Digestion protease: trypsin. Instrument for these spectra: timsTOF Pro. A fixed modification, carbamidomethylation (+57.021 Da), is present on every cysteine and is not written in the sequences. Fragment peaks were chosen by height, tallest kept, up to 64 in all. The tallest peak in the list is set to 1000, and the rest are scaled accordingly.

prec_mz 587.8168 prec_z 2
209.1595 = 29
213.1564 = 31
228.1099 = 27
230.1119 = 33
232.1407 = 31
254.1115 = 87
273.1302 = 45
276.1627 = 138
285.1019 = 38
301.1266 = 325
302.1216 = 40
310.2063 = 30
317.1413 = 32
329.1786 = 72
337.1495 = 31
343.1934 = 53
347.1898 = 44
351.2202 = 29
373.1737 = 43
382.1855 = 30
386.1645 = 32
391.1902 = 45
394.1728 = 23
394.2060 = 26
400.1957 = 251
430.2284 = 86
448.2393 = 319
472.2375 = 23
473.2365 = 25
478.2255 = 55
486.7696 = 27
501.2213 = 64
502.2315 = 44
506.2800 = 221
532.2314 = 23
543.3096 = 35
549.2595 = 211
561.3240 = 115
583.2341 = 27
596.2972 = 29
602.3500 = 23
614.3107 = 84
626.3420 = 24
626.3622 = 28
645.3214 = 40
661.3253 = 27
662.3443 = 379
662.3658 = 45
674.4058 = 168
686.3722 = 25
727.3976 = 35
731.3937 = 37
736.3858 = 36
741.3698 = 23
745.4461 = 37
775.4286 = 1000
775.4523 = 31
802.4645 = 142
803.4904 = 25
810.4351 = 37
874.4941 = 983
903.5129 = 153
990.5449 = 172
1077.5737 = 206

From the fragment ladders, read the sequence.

The neutral mass calculated from the precursor m/z 587.8168 and charge 2+ is 1173.619 Da.

Starting from water plus a proton (19.018), the y series reads from the C-terminus:
y2 276.1627: +257.1449 = a gap that could be E + K, or R + T
y3 391.1902: +115.0275 = D
y4 478.2255: +87.0353 = S
y5 549.2595: +71.0340 = A
y6 662.3443: +113.0848 = L/I
y7 775.4286: +113.0843 = L/I
y8 874.4941: +99.0655 = V
The whole peptide (MH+) lies 300.13 above the last y ion, matching a gap that could be H + Y, or N + W

With a proton (1.007) as the starting point, the b ladder from the N-terminus reads:
b2 301.1266: +300.1193 = a gap that could be H + Y, or N + W
b3 400.1957: +99.0691 = V
b5 626.3622: +226.1665 = possibly L/I + L/I

That gives {300.1193}VLLASD{257.1449}; these steps do not settle the rest. L stands for leucine or isoleucine, which have the same mass.

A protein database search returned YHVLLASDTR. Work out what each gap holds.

The gap of 300.1193 is YH, calculated 300.122.
The gap of 257.1449 is TR, calculated 257.149.
Whole peptide: calculated 1173.614 Da, measured 1173.619.

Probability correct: 0.99
What each peak is:
int VL	213.16
a2	273.13
y2	276.16
b2	301.13
b3-H2O	382.19
y3	391.19
b3	400.20
y4	478.23
y9^2+	506.28
y5-NH3	532.23
y5	549.26
b5	626.36
y6-NH3	645.32
y6	662.34
y7	775.43
y8	874.49
Likely interfering peptide: PSSTGALITEAK, charge 2, m/z 587.82; its peaks: y3 347.19, y4 448.24, y5 561.32, b7 614.31, y6 674.41, b8 727.40, y7 745.45, y8 802.46, y9 903.51, y10 990.54, y11 1077.57